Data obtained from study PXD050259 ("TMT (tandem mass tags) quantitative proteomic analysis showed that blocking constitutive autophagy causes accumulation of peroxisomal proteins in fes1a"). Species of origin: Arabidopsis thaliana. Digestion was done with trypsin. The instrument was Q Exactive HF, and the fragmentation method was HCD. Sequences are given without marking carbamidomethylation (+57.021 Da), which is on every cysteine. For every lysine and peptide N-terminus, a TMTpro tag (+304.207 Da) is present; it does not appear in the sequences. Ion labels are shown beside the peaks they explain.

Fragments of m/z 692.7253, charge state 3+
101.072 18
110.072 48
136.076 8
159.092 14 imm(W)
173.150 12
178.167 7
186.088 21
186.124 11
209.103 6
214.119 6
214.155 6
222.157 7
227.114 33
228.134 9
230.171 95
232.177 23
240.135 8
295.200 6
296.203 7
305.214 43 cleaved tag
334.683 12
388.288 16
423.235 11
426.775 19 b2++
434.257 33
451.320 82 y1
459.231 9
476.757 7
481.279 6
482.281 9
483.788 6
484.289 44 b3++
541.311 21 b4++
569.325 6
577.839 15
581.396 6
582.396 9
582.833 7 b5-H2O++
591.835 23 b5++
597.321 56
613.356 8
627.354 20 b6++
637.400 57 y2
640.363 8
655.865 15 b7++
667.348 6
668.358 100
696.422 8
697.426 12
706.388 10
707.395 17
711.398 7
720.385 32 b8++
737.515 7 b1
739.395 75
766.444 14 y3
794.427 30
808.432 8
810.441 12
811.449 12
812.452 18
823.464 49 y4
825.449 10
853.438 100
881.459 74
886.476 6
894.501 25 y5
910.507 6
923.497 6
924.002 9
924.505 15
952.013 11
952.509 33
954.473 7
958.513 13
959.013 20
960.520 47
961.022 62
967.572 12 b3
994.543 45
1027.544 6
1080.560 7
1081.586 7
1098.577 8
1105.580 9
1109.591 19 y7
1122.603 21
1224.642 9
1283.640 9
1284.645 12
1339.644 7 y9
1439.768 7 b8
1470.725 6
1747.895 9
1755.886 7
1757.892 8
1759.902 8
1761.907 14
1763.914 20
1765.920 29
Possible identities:
#1 KDDNTAGEWK, 99%
PTMs: only the fixed ones
Formula: C73[13C]21H149N17[15N]6O28
Monoisotopic mass: 2075.1469 Da
Error: +3.4 ppm
Intensity explained: 25%
Cleavages seen: 9 of 9
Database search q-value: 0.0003
Observed mass: 2075.154 Da